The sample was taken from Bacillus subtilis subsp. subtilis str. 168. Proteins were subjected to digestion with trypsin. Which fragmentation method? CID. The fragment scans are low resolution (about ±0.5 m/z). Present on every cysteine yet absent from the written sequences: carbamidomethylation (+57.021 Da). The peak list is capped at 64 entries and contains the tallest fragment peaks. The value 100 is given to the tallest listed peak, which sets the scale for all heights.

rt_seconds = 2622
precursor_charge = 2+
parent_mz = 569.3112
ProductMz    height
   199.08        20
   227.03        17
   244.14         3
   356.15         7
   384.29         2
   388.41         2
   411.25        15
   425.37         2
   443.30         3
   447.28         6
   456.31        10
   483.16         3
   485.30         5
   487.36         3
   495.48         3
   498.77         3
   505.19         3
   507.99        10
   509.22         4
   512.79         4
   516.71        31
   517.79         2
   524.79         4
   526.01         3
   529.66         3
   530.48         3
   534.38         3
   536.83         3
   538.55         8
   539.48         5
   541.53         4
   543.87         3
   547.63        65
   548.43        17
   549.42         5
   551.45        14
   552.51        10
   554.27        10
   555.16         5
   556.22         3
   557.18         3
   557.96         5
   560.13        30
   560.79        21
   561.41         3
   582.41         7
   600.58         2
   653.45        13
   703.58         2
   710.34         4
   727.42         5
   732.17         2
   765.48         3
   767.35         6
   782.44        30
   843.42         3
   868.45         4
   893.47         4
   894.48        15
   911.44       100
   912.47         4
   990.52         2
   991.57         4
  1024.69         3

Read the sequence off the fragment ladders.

A neutral mass of 1136.608 Da follows from the precursor at m/z 569.3112 with charge 2+.

y series, reading in from the C-terminus, initial value water plus a proton (19.018):
y? 411.25: +392.23 = a gap that this step does not resolve
y? 582.41: +171.16 = a gap consistent with G + N
y? 653.45: +71.04 = A
y? 782.44: +128.99 = E
y? 911.44: +129.00 = E
MH+ - last y ion: 226.18 = a gap consistent with E + P, or L/I + L/I

Starting from a proton (1.007), the b series reads from the N-terminus:
b2 227.03: +226.02 = a gap consistent with E + P, or L/I + L/I
b3 356.15: +129.12 = E
b4 485.30: +129.15 = E
b6 727.42: +242.12 = a gap consistent with E + L/I, or K/Q + N
b8 991.57: +264.15 = a gap consistent with T + Y
Last b ion to whole peptide (MH+, less water): 128.03 = K/Q

Putting the steps together: <226.02>EEA<171.16><264.15>(K/Q). This is not a full sequence.

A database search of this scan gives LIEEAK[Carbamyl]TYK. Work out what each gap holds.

LI weighs 226.168, for the gap of 226.02.
K[Carbamyl] weighs 171.101, for the gap of 171.16.
TY weighs 264.111, for the gap of 264.15.
Calculated mass 1136.608 Da; observed 1136.608 Da.

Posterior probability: 90%
Peak identities: 411.25: y3, 582.41: y4, 653.45: y5, 782.44: y6, 911.44: y7, 456.31: y7++, 512.79: y8++, 227.03: b2, 356.15: b3, 485.30: b4, 727.42: b6, 991.57: b8, 765.48: y6-NH3, 893.47: y7-H2O, 894.48: y7-NH3, 710.34: b6-NH3, 199.08: a2, 560.13: prec-H2O++, 912.47: y7 M+1